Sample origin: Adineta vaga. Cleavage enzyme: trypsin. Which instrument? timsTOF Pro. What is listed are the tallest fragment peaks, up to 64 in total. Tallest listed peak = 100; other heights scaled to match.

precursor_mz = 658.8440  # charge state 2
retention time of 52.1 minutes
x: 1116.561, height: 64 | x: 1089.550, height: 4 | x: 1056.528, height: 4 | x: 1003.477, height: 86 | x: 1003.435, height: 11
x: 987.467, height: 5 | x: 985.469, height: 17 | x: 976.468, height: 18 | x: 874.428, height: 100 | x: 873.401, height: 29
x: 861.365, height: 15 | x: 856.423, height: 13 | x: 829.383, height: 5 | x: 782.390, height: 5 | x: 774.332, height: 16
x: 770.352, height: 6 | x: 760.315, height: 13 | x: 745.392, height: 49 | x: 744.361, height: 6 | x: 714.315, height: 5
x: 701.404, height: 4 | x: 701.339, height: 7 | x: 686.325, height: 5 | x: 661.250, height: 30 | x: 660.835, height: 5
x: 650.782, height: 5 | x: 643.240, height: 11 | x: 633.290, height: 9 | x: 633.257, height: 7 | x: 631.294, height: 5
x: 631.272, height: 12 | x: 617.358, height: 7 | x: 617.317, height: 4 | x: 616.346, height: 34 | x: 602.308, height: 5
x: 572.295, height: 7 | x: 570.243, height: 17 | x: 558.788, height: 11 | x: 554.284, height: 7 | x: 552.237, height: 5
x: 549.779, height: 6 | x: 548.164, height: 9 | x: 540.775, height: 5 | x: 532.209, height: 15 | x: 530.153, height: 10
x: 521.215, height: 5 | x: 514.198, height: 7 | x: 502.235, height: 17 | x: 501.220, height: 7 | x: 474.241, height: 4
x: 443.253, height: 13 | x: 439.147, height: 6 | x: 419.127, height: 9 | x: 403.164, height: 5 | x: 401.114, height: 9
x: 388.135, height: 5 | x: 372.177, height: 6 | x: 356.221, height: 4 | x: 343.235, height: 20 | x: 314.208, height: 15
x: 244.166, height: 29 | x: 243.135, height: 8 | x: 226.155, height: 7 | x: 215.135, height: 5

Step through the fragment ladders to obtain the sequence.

Precursor m/z 658.8440 at 2+ works out to 1315.673 Da neutral mass.

Reading from the C-terminal end, the y series starts at water plus a proton (19.018):
y2 244.166: +225.148 = a gap that fits K + P (order open)
y3 343.235: +99.069 = V
y5 616.346: +273.111 = a gap that fits C(+57.02) + L/I, or S + W (order open)
y6 745.392: +129.046 = E
y7 874.428: +129.036 = E
y8 1003.477: +129.049 = E
y9 1116.561: +113.084 = L/I
Whole peptide (MH+) minus the last y ion: 200.12 = a gap that fits L/I + S, or T + V (order open)

b ions, from the N-terminus, starting at a proton (1.007):
b 314.208: +313.201 = an open gap
b 443.253: +129.045 = E
b 572.295: +129.042 = E
b 701.339: +129.044 = E
b 861.365: +160.026 = C(+57.02)

The complement of y 343.235 lies 113.09 from b 861.365: L/I

These steps get as far as [gap 200.12]LEEEC(cam)LV[gap 225.148], leaving the gaps open. Leu and Ile weigh the same, so both are written L.

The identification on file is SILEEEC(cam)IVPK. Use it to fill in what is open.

200.12 Da is SI, whose residues add up to 200.116.
225.148 Da is PK, whose residues add up to 225.148.
Peptide mass: 1315.669 Da (calculated).

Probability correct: 0.99
Fragment assignments:
y7+ 874.428
y8+ 1003.477
y9+ 1116.561
y6+ 745.392
y5+ 616.346
y2+ 244.166
y3+ 343.235
y8-H2O+ 985.469
y8++ 502.235
b7+ 861.365
b3+ 314.208
internal-EEC(cam)I 532.209
b4+ 443.253
y7-H2O+ 856.423
y9++ 558.788
internal-EEEC(cam) 548.164
internal-LE 243.135
b5+ 572.295
internal-LEEE 501.220
b5-H2O+ 554.284
y2-H2O+ 226.155
b6+ 701.339
internal-LEE 372.177
y9-H2O++ 549.779
internal-EEE 388.135
internal-EC(cam)I 403.164
internal-ILE 356.221